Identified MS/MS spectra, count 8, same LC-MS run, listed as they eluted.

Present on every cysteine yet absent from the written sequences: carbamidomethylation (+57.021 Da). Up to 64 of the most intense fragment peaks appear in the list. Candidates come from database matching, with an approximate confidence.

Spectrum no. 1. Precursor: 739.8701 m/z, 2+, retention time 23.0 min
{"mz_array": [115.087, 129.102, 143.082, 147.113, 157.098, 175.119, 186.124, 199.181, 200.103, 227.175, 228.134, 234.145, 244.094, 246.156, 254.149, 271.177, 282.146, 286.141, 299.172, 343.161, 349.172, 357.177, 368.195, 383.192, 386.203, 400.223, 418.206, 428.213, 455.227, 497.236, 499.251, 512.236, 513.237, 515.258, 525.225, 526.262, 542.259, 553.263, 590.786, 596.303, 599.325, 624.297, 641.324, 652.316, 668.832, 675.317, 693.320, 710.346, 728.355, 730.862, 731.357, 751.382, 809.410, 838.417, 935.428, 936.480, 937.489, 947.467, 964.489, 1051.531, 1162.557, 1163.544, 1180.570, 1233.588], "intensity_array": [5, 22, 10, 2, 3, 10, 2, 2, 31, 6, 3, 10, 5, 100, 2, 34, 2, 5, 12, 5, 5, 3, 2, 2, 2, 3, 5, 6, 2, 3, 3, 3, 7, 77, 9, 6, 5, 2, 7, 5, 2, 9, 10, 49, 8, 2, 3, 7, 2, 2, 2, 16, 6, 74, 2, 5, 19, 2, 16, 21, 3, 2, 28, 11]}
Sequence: AAGVENVSVHPGDAR
How sure: 0.99
Close rivals: none
Mods: none
Elemental formula: C61H99N21O22
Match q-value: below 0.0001
From protein: tRNA (guanine-N(7)-)-methyltransferase (trmB, A1B475)
Protein's organism: Paracoccus denitrificans
Labelled peaks:
175.119,y1
246.156,y2
418.206,y4
515.258,y5
652.316,y6
751.382,y7
838.417,y8
937.489,y9
1051.531,y10
526.262,y10++
1180.570,y11
590.786,y11++
668.832,y13++
143.082,b2
200.103,b3
299.172,b4
428.213,b5
542.259,b6
641.324,b7
728.355,b8
964.489,b10
1233.588,b13
1162.557,y11-H2O
1163.544,y11-NH3
525.225,b6-NH3
624.297,b7-NH3
710.346,b8-H2O
809.410,b9-H2O
947.467,b10-NH3
115.087,a2
271.177,a4
730.862,precursor-H2O++
731.357,precursor-NH3++
129.102,int. GV-CO
157.098,int. GV
228.134,int. AGV
244.094,int. EN
286.141,int. GVE
343.161,int. VEN
357.177,int. AGVE

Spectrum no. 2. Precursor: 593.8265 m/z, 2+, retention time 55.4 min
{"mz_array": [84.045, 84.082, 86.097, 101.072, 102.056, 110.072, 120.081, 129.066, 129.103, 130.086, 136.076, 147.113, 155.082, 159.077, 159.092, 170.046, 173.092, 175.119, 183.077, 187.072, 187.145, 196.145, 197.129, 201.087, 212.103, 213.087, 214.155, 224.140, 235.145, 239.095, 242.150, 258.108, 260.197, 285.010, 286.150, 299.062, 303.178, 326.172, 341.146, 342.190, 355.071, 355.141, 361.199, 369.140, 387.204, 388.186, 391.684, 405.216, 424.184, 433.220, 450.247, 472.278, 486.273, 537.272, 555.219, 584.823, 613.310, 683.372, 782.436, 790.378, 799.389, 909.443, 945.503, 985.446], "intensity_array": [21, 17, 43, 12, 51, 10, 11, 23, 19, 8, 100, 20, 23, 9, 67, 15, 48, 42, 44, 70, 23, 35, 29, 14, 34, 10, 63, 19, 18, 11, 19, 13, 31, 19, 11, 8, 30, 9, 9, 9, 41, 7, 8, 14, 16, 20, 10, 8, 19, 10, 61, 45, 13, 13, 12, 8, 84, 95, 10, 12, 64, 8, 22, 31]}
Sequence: QIYVPNPDIK
How sure: 0.99
Close rivals: none
Mods: none
Elemental formula: C55H87N13O16
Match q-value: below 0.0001
From protein: ATP-dependent zinc metalloprotease FtsH (ftsH, A1AZV8)
Protein's organism: Paracoccus denitrificans
Labelled peaks:
147.113,y1
260.197,y2
472.278,y4
683.372,y6
342.190,y6++
782.436,y7
945.503,y8
242.150,b2
405.216,b3
129.103,y1-H2O
130.086,y1-NH3
224.140,b2-H2O
387.204,b3-H2O
388.186,b3-NH3
486.273,b4-H2O
909.443,b8-H2O
101.072,a1
214.155,a2
584.823,precursor-H2O++
326.172,int. PDI
424.184,int. PNPD
84.045,imm. Q-NH3
84.082,imm. K-NH3
86.097,imm. L/I
136.076,imm. Y

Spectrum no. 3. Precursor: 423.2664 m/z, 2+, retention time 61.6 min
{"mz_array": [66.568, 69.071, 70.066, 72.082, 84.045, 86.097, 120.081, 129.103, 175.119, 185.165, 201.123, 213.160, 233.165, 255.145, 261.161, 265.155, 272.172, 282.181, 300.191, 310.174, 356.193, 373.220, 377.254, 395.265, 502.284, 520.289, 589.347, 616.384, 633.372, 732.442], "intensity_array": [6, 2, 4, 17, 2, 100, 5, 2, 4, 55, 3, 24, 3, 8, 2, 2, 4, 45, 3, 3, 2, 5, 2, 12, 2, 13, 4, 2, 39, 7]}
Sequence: IVLFTPR
How sure: 0.99
Close rivals: none
Mods: none
Elemental formula: C41H68N10O9
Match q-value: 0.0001
From protein: Multisubunit potassium/proton antiporter, PhaE subunit (Pden_0700, A1AZW8)
Protein's organism: Paracoccus denitrificans
Labelled peaks:
175.119,y1
272.172,y2
373.220,y3
520.289,y4
633.372,y5
732.442,y6
213.160,b2
255.145,y2-NH3
356.193,y3-NH3
185.165,a2
233.165,int. LF-CO
261.161,int. LF
70.066,imm. P
72.082,imm. V
86.097,imm. L/I
120.081,imm. F

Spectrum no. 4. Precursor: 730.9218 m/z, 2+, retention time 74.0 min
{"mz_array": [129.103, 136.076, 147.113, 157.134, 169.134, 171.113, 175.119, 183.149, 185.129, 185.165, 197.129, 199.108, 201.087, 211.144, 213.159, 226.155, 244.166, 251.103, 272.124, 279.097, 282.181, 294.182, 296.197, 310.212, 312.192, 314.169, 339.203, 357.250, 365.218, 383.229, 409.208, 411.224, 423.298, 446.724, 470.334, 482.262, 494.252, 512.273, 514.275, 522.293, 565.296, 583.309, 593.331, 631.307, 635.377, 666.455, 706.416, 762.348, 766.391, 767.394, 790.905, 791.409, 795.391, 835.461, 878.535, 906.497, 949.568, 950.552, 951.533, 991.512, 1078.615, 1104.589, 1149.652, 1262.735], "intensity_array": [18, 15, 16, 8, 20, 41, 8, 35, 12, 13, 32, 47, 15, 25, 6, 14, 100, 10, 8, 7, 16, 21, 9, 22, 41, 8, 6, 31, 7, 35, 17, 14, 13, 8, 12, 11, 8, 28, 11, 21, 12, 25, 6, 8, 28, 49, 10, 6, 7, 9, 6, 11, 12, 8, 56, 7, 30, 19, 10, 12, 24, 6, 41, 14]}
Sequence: TPIAEAPDPVILPK
How sure: 0.99
Close rivals: none
Mods: none
Elemental formula: C68H113N15O20
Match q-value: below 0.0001
From protein: Peptidase M24 (Pden_2193, A1B441)
Protein's organism: Paracoccus denitrificans
Labelled peaks:
147.113,y1
244.166,y2
357.250,y3
470.334,y4
666.455,y6
878.535,y8
949.568,y9
1078.615,y10
1149.652,y11
1262.735,y12
199.108,b2
312.192,b3
383.229,b4
512.273,b5
583.309,b6
795.391,b8
991.512,b10
1104.589,b11
129.103,y1-H2O
226.155,y2-H2O
294.182,b3-H2O
365.218,b4-H2O
565.296,b6-H2O
171.113,a2
767.394,a8
157.134,int. IA-CO
169.134,int. PV-CO
183.149,int. PI-CO
185.129,int. IA
185.165,int. VI-CO
197.129,int. PV
201.087,int. AE
211.144,int. PI
213.159,int. VI
272.124,int. AEA
282.181,int. PIA
310.212,int. PVI
314.169,int. IAE
409.208,int. PDPV
411.224,int. PIAE
423.298,int. PVIL
482.262,int. PIAEA
522.293,int. PDPVI
635.377,int. PDPVIL

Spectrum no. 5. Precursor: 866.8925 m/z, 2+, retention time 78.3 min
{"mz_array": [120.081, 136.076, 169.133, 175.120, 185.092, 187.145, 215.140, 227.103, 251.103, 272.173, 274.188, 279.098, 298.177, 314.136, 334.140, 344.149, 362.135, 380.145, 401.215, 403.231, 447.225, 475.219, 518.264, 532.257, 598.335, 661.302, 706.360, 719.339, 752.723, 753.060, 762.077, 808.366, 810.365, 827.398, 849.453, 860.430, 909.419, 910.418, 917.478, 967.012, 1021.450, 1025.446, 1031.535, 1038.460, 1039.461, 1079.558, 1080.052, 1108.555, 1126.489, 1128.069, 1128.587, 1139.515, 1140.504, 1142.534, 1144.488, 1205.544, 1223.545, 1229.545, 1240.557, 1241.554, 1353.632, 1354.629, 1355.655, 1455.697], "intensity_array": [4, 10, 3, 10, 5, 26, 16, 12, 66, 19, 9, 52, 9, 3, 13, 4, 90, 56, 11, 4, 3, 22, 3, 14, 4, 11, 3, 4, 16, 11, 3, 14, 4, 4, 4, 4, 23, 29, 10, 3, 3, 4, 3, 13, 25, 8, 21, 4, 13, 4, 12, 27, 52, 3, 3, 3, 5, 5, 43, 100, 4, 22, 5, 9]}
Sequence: DYTITTETFEMERP
How sure: 0.99
Close rivals: none
Mods: none
Elemental formula: C75H113N17O28S
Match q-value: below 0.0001
From protein: Flavin reductase like domain-containing protein (Pden_3621, A1B844)
Protein's organism: Paracoccus denitrificans
Labelled peaks:
272.173,y2
401.215,y3
532.257,y4
661.302,y5
808.366,y6
909.419,y7
1038.460,y8
1139.515,y9
1240.557,y10
1353.632,y11
279.098,b2
380.145,b3
1223.545,y10-NH3
719.339,y12-NH3++
362.135,b3-H2O
475.219,b4-H2O
251.103,a2
187.145,int. TI-CO
215.140,int. TI
120.081,imm. F
136.076,imm. Y

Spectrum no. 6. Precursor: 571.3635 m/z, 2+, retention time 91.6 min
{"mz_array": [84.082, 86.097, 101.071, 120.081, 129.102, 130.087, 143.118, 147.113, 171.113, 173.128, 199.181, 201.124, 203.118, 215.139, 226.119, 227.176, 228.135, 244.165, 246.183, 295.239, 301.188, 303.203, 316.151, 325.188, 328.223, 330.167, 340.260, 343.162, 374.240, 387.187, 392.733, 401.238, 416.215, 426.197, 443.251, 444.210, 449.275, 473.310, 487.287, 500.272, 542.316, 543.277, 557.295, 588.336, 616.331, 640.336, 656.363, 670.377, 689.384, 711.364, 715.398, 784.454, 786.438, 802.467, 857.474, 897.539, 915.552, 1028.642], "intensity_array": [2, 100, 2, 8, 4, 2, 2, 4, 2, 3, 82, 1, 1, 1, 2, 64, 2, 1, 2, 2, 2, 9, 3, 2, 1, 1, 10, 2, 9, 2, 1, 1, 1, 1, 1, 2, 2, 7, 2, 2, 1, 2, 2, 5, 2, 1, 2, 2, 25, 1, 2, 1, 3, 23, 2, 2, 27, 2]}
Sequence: LLLLTDVAGVK
How sure: 0.99
Close rivals: none
Mods: none
Elemental formula: C53H96N12O15
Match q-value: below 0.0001
From protein: Acetylglutamate kinase (argB, A1B0E7)
Protein's organism: Paracoccus denitrificans
Labelled peaks:
147.113,y1
246.183,y2
303.203,y3
374.240,y4
473.310,y5
588.336,y6
689.384,y7
802.467,y8
915.552,y9
1028.642,y10
227.176,b2
340.260,b3
129.102,y1-H2O
130.087,y1-NH3
784.454,y8-H2O
392.733,y8-H2O++
897.539,y9-H2O
449.275,y9-H2O++
199.181,a2
143.118,int. VA-CO
171.113,int. VA
215.139,int. LT
228.135,int. VAG
328.223,int. LLT
330.167,int. LTD
343.162,int. DVAG
387.187,int. TDVA
443.251,int. LLTD
84.082,imm. K-NH3
86.097,imm. L/I
Likely also present: TVDPQVAFAAVESVGPK/3 at m/z 572.31, with b2 201.124, y2 244.165, y3 301.188, b3 316.151, y5 487.287, y6 616.331, b6 640.336, b7 711.364, y7 715.398, y8 786.438, y9 857.474

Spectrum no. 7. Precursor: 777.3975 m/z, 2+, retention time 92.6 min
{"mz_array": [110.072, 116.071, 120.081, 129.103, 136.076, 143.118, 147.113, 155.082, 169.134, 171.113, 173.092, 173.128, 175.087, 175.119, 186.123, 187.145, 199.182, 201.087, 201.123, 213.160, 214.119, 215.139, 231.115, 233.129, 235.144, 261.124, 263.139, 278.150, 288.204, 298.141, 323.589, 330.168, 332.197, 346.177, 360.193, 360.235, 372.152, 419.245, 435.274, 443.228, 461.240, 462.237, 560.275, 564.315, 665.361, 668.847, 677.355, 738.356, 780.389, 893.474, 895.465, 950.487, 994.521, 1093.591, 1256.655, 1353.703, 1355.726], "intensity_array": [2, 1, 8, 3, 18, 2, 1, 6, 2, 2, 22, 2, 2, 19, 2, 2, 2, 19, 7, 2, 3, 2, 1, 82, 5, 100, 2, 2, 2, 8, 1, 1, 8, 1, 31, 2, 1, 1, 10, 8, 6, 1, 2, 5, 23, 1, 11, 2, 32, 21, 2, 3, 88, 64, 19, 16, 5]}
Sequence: AEPYVTLDTEFLR
How sure: 0.99
Close rivals: none
Mods: none
Elemental formula: C71H108N16O23
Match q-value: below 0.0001
From protein: Ribonuclease D (rnd, A1B391)
Protein's organism: Paracoccus denitrificans
Labelled peaks:
175.119,y1
288.204,y2
435.274,y3
564.315,y4
665.361,y5
780.389,y6
893.474,y7
994.521,y8
1093.591,y9
1256.655,y10
1353.703,y11
677.355,y11++
201.087,b2
298.141,b3
560.275,b5
668.847,y11-NH3++
173.092,a2
173.128,int. VT-CO
187.145,int. TL-CO
201.123,int. VT
215.139,int. TL
233.129,int. PY-CO
235.144,int. YV-CO
261.124,int. PY
263.139,int. YV
330.168,int. TLD
360.193,int. PYV
461.240,int. PYVT
120.081,imm. F
136.076,imm. Y

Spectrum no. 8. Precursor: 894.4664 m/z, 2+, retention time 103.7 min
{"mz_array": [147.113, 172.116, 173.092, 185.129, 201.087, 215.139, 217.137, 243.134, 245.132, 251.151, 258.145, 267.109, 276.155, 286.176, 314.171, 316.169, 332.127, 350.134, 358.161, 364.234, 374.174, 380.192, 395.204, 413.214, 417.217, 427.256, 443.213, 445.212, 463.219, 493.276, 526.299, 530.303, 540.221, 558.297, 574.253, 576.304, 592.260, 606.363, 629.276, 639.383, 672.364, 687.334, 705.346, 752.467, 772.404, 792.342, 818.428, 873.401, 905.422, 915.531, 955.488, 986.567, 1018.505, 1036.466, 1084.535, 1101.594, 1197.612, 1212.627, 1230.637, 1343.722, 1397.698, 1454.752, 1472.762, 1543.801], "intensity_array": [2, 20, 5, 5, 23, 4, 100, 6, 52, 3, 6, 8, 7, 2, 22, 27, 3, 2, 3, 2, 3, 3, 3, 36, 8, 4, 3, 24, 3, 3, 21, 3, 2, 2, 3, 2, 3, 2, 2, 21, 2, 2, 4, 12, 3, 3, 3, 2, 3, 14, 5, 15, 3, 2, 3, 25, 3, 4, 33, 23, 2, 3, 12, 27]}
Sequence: MIAELEDAYILLHEK
How sure: 0.99
Close rivals: none
Mods: none
Elemental formula: C81H130N18O25S
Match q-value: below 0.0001
From protein: Chaperonin GroEL (groEL1, A1B877)
Protein's organism: Paracoccus denitrificans
Labelled peaks:
147.113,y1
276.155,y2
413.214,y3
526.299,y4
639.383,y5
752.467,y6
915.531,y7
986.567,y8
1101.594,y9
1230.637,y10
1343.722,y11
672.364,y11++
1472.762,y12
1543.801,y13
772.404,y13++
245.132,b2
316.169,b3
445.212,b4
558.297,b5
687.334,b6
873.401,b8
1036.466,b9
258.145,y2-H2O
395.204,y3-H2O
1212.627,y10-H2O
1454.752,y12-H2O
217.137,a2
417.217,a4
530.303,a5
173.092,int. AE-CO
185.129,int. IA
201.087,int. AE
215.139,int. EL-CO
243.134,int. EL
251.151,int. LH
267.109,int. HE
314.171,int. IAE
350.134,int. DAY
358.161,int. LED
364.234,int. LLH
380.192,int. LHE
427.256,int. IAEL
443.213,int. AELE
463.219,int. DAYI
493.276,int. LLHE

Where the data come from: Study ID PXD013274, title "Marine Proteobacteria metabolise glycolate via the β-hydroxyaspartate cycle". Derived from Paracoccus denitrificans PD1222. Conditions of this sample: strain: PD1222; material: cells; time: mid-exponential phase; extract: SDS lysate, tryptic peptides (SP3). Enzyme used for proteolysis: trypsin. Instrument: Q Exactive.